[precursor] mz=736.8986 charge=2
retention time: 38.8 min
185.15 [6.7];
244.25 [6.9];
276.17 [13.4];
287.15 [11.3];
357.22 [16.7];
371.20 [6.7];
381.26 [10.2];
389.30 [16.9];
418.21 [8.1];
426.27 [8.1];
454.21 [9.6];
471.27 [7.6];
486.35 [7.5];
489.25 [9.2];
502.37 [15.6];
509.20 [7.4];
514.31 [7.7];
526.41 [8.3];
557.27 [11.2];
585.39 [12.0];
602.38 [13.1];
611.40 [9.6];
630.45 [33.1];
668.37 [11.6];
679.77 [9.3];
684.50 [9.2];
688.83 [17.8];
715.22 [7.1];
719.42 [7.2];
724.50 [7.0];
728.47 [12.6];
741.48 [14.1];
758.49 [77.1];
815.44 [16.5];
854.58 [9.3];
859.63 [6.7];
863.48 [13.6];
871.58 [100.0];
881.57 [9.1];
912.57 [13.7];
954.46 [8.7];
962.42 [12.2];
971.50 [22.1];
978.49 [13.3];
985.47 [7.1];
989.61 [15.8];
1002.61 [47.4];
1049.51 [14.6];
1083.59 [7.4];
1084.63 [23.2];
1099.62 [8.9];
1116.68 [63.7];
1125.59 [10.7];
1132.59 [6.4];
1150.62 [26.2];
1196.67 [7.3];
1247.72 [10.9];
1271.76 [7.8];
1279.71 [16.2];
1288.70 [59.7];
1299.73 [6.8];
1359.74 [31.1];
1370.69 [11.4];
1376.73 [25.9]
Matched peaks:
y2 +TR	276.17
y3 +L	389.30
y4 +L	502.37
y5 +Q	630.45
y6 +Q	758.49
y7 +L	871.58
y8 +M	1002.61
y9 +N	1116.68
y10 +D(cam)	1288.70
y11 +A	1359.74
b2 +IA	185.15
b3 +D(cam)	357.22
b4 +N	471.27
b5 +M	602.38
b8 +LQQ	971.50
b9 +L	1084.63
y6-NH3	741.48
y7-NH3	854.58
y8-NH3	985.47
y9-NH3	1099.62
y10-NH3	1271.76
b4-NH3	454.21
b5-NH3	585.39
b8-NH3	954.46
a7	815.44
Potential peptides: {"IAD(cam)NMLQQLLTR": 0.80, "IAD(cam)NMLQQILTR": 0.10}
Precursor neutral mass: 1471.783 Da

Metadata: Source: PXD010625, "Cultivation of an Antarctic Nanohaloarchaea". Conditions of this sample: run type: fraction series; organism: Candidatus Nanohaloarchaeum antarcticus with Halorubrum lacusprofundi (enrichment co-culture); material: cells (whole cell protein extract); extract: SDS-PAGE gel slice, in-gel trypsin digest; fraction: gel slice 52-95 kDa. Cleaved with trypsin. MS instrument: Orbitrap Fusion Lumos. Expect fragment mass errors of up to 0.5 m/z.